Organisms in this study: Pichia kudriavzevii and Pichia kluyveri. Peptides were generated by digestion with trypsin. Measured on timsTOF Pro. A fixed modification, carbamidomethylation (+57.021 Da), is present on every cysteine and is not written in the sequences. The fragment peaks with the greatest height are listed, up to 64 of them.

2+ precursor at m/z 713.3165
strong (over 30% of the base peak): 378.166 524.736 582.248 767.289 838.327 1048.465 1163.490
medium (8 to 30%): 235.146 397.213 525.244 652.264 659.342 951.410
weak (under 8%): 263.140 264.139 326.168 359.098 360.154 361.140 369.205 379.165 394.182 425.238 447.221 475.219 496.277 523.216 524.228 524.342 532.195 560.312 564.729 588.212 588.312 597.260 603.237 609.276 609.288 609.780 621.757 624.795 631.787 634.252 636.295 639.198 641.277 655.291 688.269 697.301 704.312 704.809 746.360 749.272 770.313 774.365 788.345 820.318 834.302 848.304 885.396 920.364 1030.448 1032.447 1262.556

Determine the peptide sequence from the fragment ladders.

For precursor m/z 713.3165 and charge 2+: neutral mass 1424.618 Da.

y ions in order from the C-terminus, measured from water plus a proton (19.018):
y? 394.182: +375.164 = an open gap
y? 523.216: +129.034 = E
y? 652.264: +129.048 = E
y? 767.289: +115.025 = D
y? 838.327: +71.038 = A
y? 951.410: +113.083 = L/I
y? 1048.465: +97.055 = P
y? 1163.490: +115.025 = D
y? 1262.556: +99.066 = V
Last y ion to MH+: 163.07 = Y

b series | from N-terminus | start H+ (1.007):
b2 263.140: +262.133 = possibly V + Y
b3 378.166: +115.026 = D
b4 475.219: +97.053 = P
b5 588.312: +113.093 = L/I
b6 659.342: +71.030 = A
b7 774.365: +115.023 = D
b9 1032.447: +258.082 = maybe E + E
Going from the last b ion to the whole peptide (MH+ minus water): 375.17 = an open gap

Reading, N- to C-terminus: YVDPLADEE{375.164} (unresolved stretches are given as masses). L = Leu or Ile.

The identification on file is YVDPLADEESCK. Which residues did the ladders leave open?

SC(cam)K accounts for the 375.164 gap (calc. 375.158).
Peptide mass: 1424.613 Da (calculated).

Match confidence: 99%
Identified fragments:
  1048.47 y9
  1163.49 y10
  582.25 y10^2
  524.74 y9^2
  378.17 b3
  838.33 y7
  767.29 y6
  951.41 y8
  235.15 a2
  659.34 b6
  652.26 y5
  263.14 b2
  523.22 y4
  475.22 b4
  774.37 b7
  704.81 p-NH3^2
  1262.56 y11
  560.31 a5
  631.79 y11^2
  820.32 y7-H2O
  704.31 p-H2O^2
  1032.45 b9
  360.15 b3-H2O
  634.25 y5-H2O
  394.18 y3
  655.29 int. PLADEE
  885.40 b8-H2O
  425.24 int. VDPL
  1030.45 y9-H2O
  749.27 y6-H2O
  588.31 b5